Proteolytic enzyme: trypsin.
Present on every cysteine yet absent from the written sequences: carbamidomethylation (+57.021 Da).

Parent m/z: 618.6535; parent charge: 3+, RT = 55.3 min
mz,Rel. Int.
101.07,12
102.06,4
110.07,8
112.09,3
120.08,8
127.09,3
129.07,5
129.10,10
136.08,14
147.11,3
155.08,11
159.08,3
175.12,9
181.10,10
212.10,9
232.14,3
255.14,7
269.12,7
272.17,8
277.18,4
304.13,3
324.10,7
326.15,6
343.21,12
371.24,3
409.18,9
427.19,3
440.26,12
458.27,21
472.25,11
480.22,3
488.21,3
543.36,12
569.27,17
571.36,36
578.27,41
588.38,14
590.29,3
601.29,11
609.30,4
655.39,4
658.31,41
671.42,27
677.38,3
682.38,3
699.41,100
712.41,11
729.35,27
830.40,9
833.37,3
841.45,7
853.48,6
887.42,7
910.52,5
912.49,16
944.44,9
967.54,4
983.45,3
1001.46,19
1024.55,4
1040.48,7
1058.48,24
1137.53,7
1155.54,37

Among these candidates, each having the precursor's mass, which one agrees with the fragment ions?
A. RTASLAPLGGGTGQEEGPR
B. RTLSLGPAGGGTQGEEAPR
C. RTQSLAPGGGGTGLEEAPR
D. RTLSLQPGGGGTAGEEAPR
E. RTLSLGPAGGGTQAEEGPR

Option: D; peptide: RTLSLQPGGGGTAGEEAPR.

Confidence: 99%
Peak labels: 175.12: y1, 272.17: y2, 343.21: y3, 472.25: y4, 601.29: y5, 658.31: y6, 729.35: y7, 830.40: y8, 887.42: y9, 944.44: y10, 1001.46: y11, 1058.48: y12, 1155.54: y13, 578.27: y13++, 371.24: b3, 458.27: b4, 571.36: b5, 699.41: b6, 853.48: b8, 910.52: b9, 967.54: b10, 1024.55: b11, 255.14: y2-NH3, 983.45: y11-H2O, 1040.48: y12-H2O, 1137.53: y13-H2O, 569.27: y13-H2O++, 440.26: b4-H2O, 277.18: b5-H2O++, 682.38: b6-NH3, 543.36: a5, 671.42: a6, 127.09: internal-PG-CO, 129.07: internal-AG, 155.08: internal-PG, 159.08: internal-GT, 212.10: internal-PGG, 269.12: internal-PGGG, 326.15: internal-PGGGG, 427.19: internal-PGGGGT, 101.07: imm Q, 102.06: imm E, 112.09: imm R-NH3